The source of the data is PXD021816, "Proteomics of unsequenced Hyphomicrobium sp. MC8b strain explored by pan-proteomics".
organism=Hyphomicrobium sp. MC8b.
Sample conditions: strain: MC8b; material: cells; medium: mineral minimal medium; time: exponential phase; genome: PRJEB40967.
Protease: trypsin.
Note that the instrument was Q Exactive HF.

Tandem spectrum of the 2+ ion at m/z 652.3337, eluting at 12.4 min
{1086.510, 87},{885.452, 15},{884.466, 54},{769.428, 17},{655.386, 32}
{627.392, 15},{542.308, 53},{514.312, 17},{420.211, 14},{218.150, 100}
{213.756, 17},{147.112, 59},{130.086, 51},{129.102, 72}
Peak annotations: 129.102 = y1-H2O; 130.086 = y1-NH3; 147.112 = y1; 218.150 = y2; 420.211 = y4; 514.312 = a6; 542.308 = b6; 627.392 = a7; 655.386 = b7; 769.428 = b8; 884.466 = b9; 1086.510 = b11
Best hit: ARGTGVLNDSDAK (confidence 0.99)
Modifications: none | Elemental formula: C52H90N18O21 | Calculated mass: 1302.6528 Da | Intensity explained: 95% | Cleavages seen: 6 of 12 | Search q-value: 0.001 | Source protein: Large ribosomal subunit protein bL35 (rpmI, A0A1I7MU68) | Position in protein: 44-56